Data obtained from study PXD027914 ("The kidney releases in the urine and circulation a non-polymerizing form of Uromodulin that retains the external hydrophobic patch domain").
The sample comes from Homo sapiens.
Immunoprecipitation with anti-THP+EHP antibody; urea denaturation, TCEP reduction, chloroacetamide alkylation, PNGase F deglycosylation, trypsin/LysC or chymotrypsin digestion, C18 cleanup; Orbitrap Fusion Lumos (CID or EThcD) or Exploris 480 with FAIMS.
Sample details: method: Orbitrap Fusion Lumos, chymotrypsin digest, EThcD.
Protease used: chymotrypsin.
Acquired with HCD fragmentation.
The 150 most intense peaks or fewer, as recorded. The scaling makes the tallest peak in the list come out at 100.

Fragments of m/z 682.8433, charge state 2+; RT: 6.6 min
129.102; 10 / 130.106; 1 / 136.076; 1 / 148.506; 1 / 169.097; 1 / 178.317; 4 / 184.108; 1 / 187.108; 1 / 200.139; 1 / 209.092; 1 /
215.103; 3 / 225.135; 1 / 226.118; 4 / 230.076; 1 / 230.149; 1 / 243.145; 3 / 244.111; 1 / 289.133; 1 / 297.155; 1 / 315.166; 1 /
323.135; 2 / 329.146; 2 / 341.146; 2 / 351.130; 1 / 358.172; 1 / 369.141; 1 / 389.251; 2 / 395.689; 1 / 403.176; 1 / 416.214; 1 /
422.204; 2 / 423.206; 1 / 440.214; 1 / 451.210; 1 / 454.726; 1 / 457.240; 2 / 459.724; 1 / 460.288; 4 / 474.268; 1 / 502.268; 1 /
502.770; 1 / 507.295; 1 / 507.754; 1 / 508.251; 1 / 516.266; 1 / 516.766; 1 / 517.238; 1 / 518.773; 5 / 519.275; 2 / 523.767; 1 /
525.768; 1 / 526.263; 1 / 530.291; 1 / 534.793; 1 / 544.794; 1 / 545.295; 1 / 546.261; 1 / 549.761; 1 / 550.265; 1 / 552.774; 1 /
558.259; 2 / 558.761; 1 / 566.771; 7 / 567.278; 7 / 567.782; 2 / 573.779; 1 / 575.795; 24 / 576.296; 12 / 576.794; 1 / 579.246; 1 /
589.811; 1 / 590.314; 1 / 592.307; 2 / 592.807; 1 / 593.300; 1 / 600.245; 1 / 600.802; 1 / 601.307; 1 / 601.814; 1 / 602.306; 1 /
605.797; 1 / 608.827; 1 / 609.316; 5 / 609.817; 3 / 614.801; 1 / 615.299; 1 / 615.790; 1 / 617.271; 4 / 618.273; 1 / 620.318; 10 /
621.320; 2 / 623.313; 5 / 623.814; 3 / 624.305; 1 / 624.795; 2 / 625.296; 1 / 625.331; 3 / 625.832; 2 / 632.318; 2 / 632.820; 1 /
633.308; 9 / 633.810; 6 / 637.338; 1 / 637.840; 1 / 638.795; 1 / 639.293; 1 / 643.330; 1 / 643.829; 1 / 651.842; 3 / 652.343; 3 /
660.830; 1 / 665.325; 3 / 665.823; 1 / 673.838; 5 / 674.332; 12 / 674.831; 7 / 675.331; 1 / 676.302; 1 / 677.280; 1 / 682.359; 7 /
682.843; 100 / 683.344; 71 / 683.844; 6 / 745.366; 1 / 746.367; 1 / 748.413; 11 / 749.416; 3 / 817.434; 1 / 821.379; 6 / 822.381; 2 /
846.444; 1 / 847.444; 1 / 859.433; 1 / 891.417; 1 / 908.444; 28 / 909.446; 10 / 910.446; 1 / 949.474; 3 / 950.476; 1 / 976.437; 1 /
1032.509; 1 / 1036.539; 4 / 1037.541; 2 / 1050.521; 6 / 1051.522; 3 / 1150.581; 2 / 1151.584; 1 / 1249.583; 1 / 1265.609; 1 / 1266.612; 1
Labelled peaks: 187.108: a2+, 215.103: b2+, 230.076: int DN, 243.145: int NK, 289.133: int KC(cam), 329.146: b3+, 358.172: int DNK, 389.251: y3+, 403.176: int NKC(cam), 440.214: b4-NH3+, 454.726: y7++, 457.240: b4+, 460.288: y4+, 518.773: y8++, 519.275: y8++ isotope, 558.259: b9-NH3++, 558.761: b9-NH3++ isotope, 566.771: b9++, 567.278: y9-NH3++, 567.782: y9-NH3++ isotope, 575.795: y9++, 576.296: y9++ isotope, 576.794: y9++ 2nd isotope, 600.245: b5-NH3+, 614.801: b10-NH3++, 615.299: b10-NH3++ isotope, 617.271: b5+, 618.273: b5+ isotope, 620.318: y5+, 621.320: y5+ isotope, 623.313: b10++, 623.814: b10++ isotope, 624.305: y10-H2O++, 624.795: y10-NH3++, 625.296: y10-NH3++ isotope, 633.308: y10++, 633.810: y10++ isotope, 673.838: prec-H2O++, 674.332: prec-NH3++, 674.831: prec-NH3++ isotope, 675.331: prec-NH3++ 2nd isotope, 682.843: prec++, 683.344: prec++ isotope, 683.844: prec++ 2nd isotope, 745.366: b6+, 746.367: b6+ isotope, 748.413: y6+, 749.416: y6+ isotope, 891.417: y7-NH3+, 908.444: y7+, 909.446: y7+ isotope, 910.446: y7+ 2nd isotope, 976.437: b8+, 1036.539: y8+, 1037.541: y8+ isotope, 1150.581: y9+, 1151.584: y9+ isotope, 1265.609: y10+, 1266.612: y10+ isotope
Peptide: VDNKC(cam)KC(cam)ARIT [99%]
PTMs: carbamidomethylation on C5 and carbamidomethylation on C7; Elemental formula: C54H97N19O18S2; Monoisotopic mass: 1363.6700 Da; Error: +1.5 ppm; Explained intensity: 76%; Bonds covered: 10 of 10; Organism: Homo sapiens; Measured neutral mass: 1363.672 Da